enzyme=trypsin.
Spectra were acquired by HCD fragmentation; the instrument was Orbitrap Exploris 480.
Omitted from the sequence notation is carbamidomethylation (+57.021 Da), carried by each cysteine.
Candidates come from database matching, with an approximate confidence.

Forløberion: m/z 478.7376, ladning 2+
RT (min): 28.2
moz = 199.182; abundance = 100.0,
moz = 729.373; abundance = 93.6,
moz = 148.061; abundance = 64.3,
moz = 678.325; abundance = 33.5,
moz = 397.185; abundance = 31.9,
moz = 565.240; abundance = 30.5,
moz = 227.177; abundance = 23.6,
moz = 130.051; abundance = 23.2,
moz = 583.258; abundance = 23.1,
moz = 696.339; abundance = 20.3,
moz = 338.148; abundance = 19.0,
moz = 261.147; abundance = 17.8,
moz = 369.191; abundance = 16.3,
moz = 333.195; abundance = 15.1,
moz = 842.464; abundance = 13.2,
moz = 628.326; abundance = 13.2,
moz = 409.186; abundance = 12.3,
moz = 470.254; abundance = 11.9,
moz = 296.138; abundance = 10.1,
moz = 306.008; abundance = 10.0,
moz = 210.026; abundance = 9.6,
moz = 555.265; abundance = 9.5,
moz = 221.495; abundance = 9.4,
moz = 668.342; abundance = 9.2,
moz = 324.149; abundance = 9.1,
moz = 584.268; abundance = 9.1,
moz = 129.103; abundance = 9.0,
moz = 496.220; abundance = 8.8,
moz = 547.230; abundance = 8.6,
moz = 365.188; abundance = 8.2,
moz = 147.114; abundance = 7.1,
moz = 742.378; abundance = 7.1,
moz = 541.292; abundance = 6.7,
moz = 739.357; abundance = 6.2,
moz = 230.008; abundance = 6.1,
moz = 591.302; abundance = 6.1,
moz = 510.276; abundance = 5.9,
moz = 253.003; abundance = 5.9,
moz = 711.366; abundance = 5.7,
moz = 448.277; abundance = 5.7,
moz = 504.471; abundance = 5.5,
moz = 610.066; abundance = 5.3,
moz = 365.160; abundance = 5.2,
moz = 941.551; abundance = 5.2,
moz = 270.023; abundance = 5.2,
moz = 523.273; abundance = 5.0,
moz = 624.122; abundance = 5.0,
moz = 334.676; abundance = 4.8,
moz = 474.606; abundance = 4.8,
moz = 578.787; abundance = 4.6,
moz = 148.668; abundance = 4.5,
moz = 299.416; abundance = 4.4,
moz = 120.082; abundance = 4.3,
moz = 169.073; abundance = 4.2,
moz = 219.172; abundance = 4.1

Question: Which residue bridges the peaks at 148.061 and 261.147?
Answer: Here the gap is 113.086, a match for leucine or isoleucine (L/I) with its residue mass of 113.084.

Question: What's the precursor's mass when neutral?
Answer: 955.461 Da [(m/z − 1.00728) × 2].

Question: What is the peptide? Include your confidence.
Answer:
1) AEHASSLLE, 0.99

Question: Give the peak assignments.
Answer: 130.051 y1-H2O, 148.061 y1, 261.147 y2, 296.138 int(HAS), 338.148 b3, 409.186 b4, 496.220 b5, 565.240 b6-H2O, 583.258 b6, 668.342 a7, 678.325 b7-H2O, 696.339 b7

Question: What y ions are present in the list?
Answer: y1 and y2.

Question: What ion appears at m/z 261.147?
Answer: The ion observed at m/z 261.147 is y2. It represents the last 2 residues (LE), charge 1+.